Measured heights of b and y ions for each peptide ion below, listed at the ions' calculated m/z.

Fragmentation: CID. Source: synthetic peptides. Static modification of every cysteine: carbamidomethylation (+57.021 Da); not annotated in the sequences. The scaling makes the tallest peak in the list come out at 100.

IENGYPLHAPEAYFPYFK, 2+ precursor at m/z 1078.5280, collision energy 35
<pre>
414.198	3 "b4"
457.245	3 "y3"
554.297	58 "y4"
577.262	4 "b5"
616.803	3 "y10++"
685.332	5 "y11++"
701.366	19 "y5"
741.874	1 "y12++"
787.398	2 "b7"
790.401	35 "y13++"
801.883	1 "b14++"
850.409	2 "b15++"
864.429	8 "y6"
871.932	9 "y14++"
900.443	11 "y15++"
924.457	38 "b8"
931.941	7 "b16++"
935.466	15 "y7"
957.465	61 "y16++"
995.495	70 "b9"
1005.475	7 "b17++"
1021.986	6 "y17++"
1064.509	2 "y8"
1161.562	100 "y9"
1221.590	9 "b11"
1232.599	64 "y10"
1292.627	8 "b12"
1369.658	37 "y11"
1455.690	23 "b13"
1482.742	7 "y12"
1579.794	97 "y13"
1602.759	66 "b14"
1742.858	2 "y14"
1862.875	7 "b16"
</pre>

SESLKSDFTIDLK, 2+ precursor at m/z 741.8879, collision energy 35
<pre>
217.082	5 "b2"
260.197	33 "y2"
304.114	12 "b3"
375.224	12 "y3"
417.198	5 "b4"
488.308	6 "y4"
533.793	8 "y9++"
545.293	4 "b5"
589.356	9 "y5"
590.335	9 "y10++"
612.293	5 "b11++"
632.325	8 "b6"
633.851	66 "y11++"
698.372	3 "y12++"
736.424	7 "y6"
747.352	3 "b7"
851.451	16 "y7"
894.420	8 "b8"
938.483	100 "y8"
995.468	10 "b9"
1066.578	41 "y9"
1108.552	11 "b10"
1179.662	6 "y10"
1223.579	70 "b11"
1266.694	5 "y11"
1336.663	11 "b12"
</pre>

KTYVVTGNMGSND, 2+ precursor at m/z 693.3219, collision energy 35
<pre>
230.150	3 "b2"
248.088	6 "y2"
335.120	3 "y3"
375.213	7 "b7++"
392.141	8 "y4"
393.213	6 "b3"
492.282	39 "b4"
523.182	16 "y5"
526.266	3 "b10++"
569.782	2 "b11++"
591.350	100 "b5"
626.803	30 "b12++"
637.225	5 "y6"
749.419	6 "b7"
795.294	88 "y8"
863.462	17 "b8"
894.362	47 "y9"
993.431	10 "y10"
994.503	33 "b9"
1051.524	13 "b10"
1138.556	15 "b11"
1156.494	3 "y11"
</pre>

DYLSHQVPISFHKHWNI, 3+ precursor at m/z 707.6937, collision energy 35
<pre>
246.145	5 "y2"
279.098	20 "b2"
285.145	3 "y4++"
372.669	3 "b6++"
392.182	9 "b3"
417.722	14 "y6++"
422.203	4 "b7++"
432.224	9 "y3"
470.730	13 "b8++"
479.214	5 "b4"
491.256	8 "y7++"
527.272	3 "b9++"
534.772	11 "y8++"
569.283	24 "y4"
570.788	12 "b10++"
591.314	4 "y9++"
639.841	49 "y10++"
644.322	11 "b11++"
689.375	20 "y11++"
697.378	21 "y5"
712.852	4 "b12++"
744.331	42 "b6"
753.404	21 "y12++"
776.899	24 "b13++"
821.934	70 "y13++"
834.437	22 "y6"
843.400	64 "b7"
845.428	12 "b14++"
865.450	100 "y14++"
921.992	24 "y15++"
938.468	49 "b15++"
940.452	8 "b8"
981.505	8 "y7"
995.490	7 "b16++"
1053.536	9 "b9"
1068.537	14 "y8"
1140.568	4 "b10"
1181.621	3 "y9"
1278.674	11 "y10"
1287.637	4 "b11"
1377.743	3 "y11"
</pre>

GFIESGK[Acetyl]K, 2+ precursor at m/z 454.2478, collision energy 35
<pre>
147.113	4 "y1"
205.097	30 "b2"
317.218	3 "y2"
318.181	35 "b3"
352.203	64 "y6++"
374.240	21 "y3"
425.737	3 "y7++"
447.224	17 "b4"
461.272	41 "y4"
534.256	11 "b5"
590.314	100 "y5"
591.277	21 "b6"
703.398	74 "y6"
761.383	15 "b7"
</pre>